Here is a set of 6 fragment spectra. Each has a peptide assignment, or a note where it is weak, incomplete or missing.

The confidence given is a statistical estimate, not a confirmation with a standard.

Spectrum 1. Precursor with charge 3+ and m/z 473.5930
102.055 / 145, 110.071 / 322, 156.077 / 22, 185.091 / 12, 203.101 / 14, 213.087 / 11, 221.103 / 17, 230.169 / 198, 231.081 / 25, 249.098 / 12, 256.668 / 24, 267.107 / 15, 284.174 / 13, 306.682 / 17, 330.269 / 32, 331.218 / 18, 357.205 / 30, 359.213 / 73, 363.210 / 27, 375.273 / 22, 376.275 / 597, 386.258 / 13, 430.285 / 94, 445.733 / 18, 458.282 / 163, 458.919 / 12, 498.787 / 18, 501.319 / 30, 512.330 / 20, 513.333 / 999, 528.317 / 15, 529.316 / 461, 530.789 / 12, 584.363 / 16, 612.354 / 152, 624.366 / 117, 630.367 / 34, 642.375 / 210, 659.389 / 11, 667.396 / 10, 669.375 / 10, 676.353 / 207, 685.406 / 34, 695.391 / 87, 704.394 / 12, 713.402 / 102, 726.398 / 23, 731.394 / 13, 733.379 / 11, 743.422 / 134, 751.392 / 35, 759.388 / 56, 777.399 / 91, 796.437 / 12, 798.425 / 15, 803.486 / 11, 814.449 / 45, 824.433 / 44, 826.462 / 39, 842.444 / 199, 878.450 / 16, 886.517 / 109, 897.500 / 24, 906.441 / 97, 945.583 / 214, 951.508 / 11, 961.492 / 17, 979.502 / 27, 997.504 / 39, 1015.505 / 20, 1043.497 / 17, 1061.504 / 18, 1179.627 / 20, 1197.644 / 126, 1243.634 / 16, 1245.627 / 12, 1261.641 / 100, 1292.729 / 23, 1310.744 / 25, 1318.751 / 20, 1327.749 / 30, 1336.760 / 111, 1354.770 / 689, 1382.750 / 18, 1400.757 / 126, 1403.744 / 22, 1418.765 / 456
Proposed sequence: [TMT6plex]-EVAM[Oxidation]TEHK[TMT6plex]
Posterior probability: 99%
Error: -4.9 ppm; From protein: Sodium/potassium-transporting ATPase subunit alpha-3 (Atp1a3, Q6PIC6); Species: Mus musculus
Matched peaks:
376.275 y1
513.333 y2
642.375 y3
743.422 y4
445.733 y5^2+
961.492 y6
530.789 y7^2+
359.213 b1
458.282 b2
529.316 b3
676.353 b4
777.399 b5
906.441 b6
1043.497 b7
624.366 y3-18
726.398 y4-17
363.210 y4-18^2+
826.462 y5-64
897.500 y6-64
498.787 y7-64^2+
612.354 b4-64
713.402 b5-64
759.388 b5-18
842.444 b6-64
979.502 b7-64
331.218 a1
430.285 a2
501.319 a3
878.450 a6
1015.505 a7
1418.765 p
249.098 EH-18 internal
267.107 EH internal
102.055 imm E
110.071 imm H
230.169 whole tag

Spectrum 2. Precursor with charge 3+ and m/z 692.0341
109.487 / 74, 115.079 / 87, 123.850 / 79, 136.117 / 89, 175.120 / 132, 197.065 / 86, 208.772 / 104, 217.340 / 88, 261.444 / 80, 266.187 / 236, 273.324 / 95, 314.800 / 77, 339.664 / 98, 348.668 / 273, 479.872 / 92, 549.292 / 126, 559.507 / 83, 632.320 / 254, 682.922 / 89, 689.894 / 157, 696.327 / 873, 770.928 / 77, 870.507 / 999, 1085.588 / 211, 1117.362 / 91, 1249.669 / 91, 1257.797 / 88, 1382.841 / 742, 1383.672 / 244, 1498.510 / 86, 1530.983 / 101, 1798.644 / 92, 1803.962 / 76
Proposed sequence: [TMT6plex]-AM[Oxidation]TM[Oxidation]PPVSQPEGSIVLR
Posterior probability: 90%
Error: +0.2 ppm; From protein: Spectrin beta chain (Sptbn2, Q68FG2); Species: Mus musculus
Matched peaks:
175.120 y1
870.507 y8
1085.588 y10
689.894 y13^2+
549.292 b3
696.327 b4

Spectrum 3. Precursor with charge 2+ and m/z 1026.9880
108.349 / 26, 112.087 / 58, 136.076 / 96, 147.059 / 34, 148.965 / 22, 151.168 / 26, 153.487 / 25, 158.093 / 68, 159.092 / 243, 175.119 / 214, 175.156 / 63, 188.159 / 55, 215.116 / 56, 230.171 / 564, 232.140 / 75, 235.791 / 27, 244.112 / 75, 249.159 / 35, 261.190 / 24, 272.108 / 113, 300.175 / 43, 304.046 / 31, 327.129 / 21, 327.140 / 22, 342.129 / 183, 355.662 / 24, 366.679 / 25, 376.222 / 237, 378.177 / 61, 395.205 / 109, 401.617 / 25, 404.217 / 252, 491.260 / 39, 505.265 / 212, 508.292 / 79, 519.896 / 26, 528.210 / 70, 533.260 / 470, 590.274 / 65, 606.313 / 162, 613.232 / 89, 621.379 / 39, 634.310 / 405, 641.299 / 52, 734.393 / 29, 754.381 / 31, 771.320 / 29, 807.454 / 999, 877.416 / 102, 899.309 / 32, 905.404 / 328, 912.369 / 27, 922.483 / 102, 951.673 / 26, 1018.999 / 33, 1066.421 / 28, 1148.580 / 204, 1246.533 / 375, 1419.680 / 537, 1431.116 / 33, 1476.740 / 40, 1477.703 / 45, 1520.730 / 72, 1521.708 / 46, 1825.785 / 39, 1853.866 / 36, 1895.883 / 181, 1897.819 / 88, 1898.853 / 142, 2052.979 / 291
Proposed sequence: [TMT6plex]-C[Propionamide]ETPC[Propionamide]PEDWLLYGR
Posterior probability: 99%
Error: -1.6 ppm; From protein: C-type lectin domain family 2 member L (Clec2l, P0C7M9); Species: Mus musculus
Matched peaks:
175.119 y1
232.140 y2
395.205 y3
508.292 y4
621.379 y5
807.454 y6
922.483 y7
1148.580 y9
1419.680 y11
1520.730 y12
404.217 b1
533.260 b2
634.310 b3
905.404 b5
1246.533 b8
158.093 y1-17
215.116 y2-17
378.177 y3-17
491.260 y4-17
376.222 a1
505.265 a2
606.313 a3
877.416 a5
2052.979 p
244.112 PC[Propionamide]-28 internal
272.108 PC[Propionamide] internal
342.129 PED internal
528.210 PEDW internal
613.232 PC[Propionamide]PED internal
641.299 PEDWL internal
754.381 PEDWLL internal
112.087 imm R-17
136.076 imm Y
159.092 imm W
230.171 whole tag

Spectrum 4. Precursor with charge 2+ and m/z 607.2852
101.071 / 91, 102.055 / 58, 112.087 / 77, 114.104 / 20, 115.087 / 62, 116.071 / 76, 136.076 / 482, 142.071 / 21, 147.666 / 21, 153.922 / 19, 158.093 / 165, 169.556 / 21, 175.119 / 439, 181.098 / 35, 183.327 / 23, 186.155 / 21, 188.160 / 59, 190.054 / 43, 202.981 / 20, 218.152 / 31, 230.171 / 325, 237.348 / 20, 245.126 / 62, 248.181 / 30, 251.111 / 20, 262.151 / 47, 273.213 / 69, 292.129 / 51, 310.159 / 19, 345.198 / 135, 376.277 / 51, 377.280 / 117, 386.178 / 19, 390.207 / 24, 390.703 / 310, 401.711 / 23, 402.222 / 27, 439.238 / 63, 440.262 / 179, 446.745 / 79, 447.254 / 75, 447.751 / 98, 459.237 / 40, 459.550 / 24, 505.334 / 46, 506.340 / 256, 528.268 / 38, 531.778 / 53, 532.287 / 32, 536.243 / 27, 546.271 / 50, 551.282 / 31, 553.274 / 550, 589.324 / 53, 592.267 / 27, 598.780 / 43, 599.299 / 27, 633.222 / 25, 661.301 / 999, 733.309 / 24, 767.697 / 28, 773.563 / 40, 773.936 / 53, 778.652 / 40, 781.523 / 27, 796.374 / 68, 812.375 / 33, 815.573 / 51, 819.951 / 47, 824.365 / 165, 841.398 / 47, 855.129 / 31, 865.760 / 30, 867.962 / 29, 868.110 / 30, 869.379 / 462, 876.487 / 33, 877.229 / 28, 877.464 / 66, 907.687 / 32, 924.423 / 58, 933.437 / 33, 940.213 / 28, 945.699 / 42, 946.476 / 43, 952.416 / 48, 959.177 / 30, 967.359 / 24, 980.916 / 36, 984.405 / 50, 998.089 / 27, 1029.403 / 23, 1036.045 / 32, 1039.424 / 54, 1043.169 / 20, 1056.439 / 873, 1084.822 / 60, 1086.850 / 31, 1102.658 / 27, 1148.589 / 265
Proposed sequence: [TMT6plex]-DGGSDYQSR
Posterior probability: 99%
Error: -1.3 ppm; From protein: Misshapen-like kinase 1 (Mink1, Q9JM52); Species: Mus musculus
Matched peaks:
175.119 y1
262.151 y2
390.207 y3
553.274 y4
869.379 y8
345.198 b1
402.222 b2
459.237 b3
546.271 b4
661.301 b5
824.365 b6
952.416 b7
158.093 y1-17
245.126 y2-17
536.243 y4-17
528.268 b4-18
796.374 a6
924.423 a7
598.780 p-17^2+
292.129 YQ internal
101.071 imm Q
112.087 imm R-17
136.076 imm Y
230.171 whole tag

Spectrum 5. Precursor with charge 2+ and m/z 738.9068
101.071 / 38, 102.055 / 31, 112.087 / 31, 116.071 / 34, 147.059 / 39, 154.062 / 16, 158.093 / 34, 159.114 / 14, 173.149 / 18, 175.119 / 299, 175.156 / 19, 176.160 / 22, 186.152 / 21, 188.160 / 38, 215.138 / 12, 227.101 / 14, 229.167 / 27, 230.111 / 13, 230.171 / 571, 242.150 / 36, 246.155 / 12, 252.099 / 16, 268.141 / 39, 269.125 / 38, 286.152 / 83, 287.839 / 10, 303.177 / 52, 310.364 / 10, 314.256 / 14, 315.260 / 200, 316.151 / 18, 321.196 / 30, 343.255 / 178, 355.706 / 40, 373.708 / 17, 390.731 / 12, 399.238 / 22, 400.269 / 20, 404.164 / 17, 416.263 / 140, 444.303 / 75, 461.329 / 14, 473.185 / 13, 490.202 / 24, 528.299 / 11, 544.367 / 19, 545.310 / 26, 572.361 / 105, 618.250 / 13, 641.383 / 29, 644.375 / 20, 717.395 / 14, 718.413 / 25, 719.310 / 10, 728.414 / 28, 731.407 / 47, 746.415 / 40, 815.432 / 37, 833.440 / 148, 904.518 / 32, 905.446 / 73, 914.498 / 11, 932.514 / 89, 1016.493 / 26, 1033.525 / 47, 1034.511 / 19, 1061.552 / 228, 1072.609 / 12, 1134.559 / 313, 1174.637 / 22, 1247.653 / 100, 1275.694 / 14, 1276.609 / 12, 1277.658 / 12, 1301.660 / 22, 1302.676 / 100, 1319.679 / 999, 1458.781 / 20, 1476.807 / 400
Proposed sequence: [TMT6plex]-ITQC[Propionamide]SVEIQR
Posterior probability: 99%
Error: +1.5 ppm; From protein: Syntaxin-7 (Stx7, O70439); Species: Mus musculus
Matched peaks:
175.119 y1
303.177 y2
416.263 y3
545.310 y4
644.375 y5
731.407 y6
905.446 y7
1134.559 y9
343.255 b1
444.303 b2
572.361 b3
746.415 b4
833.440 b5
932.514 b6
1061.552 b7
1174.637 b8
158.093 y1-17
286.152 y2-17
399.238 y3-17
1016.493 y8-17
815.432 b5-18
914.498 b6-18
315.260 a1
544.367 a3
718.413 a4
904.518 a6
1476.807 p
242.150 IQ internal
316.151 SVE internal
404.164 TQC[Propionamide] internal
101.071 imm Q
102.055 imm E
112.087 imm R-17
230.171 whole tag

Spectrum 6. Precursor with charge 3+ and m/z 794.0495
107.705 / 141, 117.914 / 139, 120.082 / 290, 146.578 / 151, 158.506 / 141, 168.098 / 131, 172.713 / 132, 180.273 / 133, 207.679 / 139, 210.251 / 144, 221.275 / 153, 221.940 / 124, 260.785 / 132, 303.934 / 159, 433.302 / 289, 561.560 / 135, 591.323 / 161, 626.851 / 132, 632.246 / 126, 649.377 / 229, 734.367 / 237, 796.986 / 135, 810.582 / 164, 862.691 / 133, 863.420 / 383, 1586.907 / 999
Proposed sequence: [TMT6plex]-SC[Propionamide]SGVEFSTSGSSNTDTGK[TMT6plex]
Posterior probability: 60%
Matched peaks:
433.302 y2
649.377 y4
734.367 b5
863.420 b6
120.082 imm F

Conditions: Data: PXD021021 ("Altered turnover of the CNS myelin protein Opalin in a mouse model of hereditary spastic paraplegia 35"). Source species: Mus musculus. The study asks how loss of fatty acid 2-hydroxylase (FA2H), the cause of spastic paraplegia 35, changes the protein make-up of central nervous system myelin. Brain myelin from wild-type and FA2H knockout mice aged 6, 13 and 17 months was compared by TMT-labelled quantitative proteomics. Proteolytic enzyme: trypsin. The experiment used LTQ Orbitrap Velos as its mass spectrometer. Fragment m/z values are singly charged equivalents where a charge could be assigned, and as recorded otherwise.